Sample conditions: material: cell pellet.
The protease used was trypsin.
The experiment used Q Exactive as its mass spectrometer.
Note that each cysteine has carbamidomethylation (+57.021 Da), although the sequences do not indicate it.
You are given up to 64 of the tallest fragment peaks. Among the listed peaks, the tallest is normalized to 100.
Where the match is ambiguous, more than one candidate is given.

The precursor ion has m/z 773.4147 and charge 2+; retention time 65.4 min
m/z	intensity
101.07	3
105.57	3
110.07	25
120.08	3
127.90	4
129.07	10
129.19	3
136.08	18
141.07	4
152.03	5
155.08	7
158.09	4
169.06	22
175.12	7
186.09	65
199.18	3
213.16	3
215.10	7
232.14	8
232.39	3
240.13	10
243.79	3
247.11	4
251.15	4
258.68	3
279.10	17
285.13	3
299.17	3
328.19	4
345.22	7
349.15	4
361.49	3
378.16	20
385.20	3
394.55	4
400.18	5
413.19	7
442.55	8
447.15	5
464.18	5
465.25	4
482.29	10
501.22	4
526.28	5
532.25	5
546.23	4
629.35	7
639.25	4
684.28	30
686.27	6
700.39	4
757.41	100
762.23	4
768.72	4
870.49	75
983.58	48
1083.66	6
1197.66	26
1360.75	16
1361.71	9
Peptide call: GQYDVLIGAFHLGR, probability 99%
Modifications: none; Monoisotopic mass: 1544.8100 Da; Mass error: +3.2 ppm; Bonds covered: 12 of 13; Source protein: 2',3'-cyclic-nucleotide 2'-phosphodiesterase/3'-nucleotidase (HMPREF9195_00555, A0AA87TFS9); Neutral mass: 1544.815 Da; Order not shown by the fragments: G1-Q2
Annotated peaks:
101.07	3	imm Q
105.57	3	unknown
110.07	25	imm H
120.08	3	imm F
127.90	4	unknown
129.07	10	internal GA
129.19	3	unknown
136.08	18	imm Y
141.07	4	unknown
152.03	5	unknown
155.08	7	unknown
158.09	4	a2
169.06	22	b2-NH3
175.12	7	y1
186.09	65	b2
199.18	3	unknown
213.16	3	internal VL
215.10	7	internal DV
232.14	8	y2
232.39	3	unknown
240.13	10	unknown
243.79	3	unknown
247.11	4	unknown
251.15	4	internal HL
258.68	3	unknown
279.10	17	internal YD
285.13	3	unknown
299.17	3	unknown
328.19	4	internal DVL
345.22	7	y3
349.15	4	b3
361.49	3	unknown
378.16	20	internal YDV
385.20	3	unknown
394.55	4	unknown
400.18	5	unknown
413.19	7	internal GAFH
442.55	8	unknown
447.15	5	b4-NH3
464.18	5	b4
465.25	4	y4-NH3
482.29	10	y4
501.22	4	unknown
526.28	5	unknown
532.25	5	unknown
546.23	4	unknown
629.35	7	y5
639.25	4	unknown
684.28	30	unknown
686.27	6	unknown
700.39	4	y6
757.41	100	y7
762.23	4	unknown
768.72	4	unknown
870.49	75	y8
983.58	48	y9
1083.66	6	unknown
1197.66	26	unknown
1360.75	16	y12
1361.71	9	unknown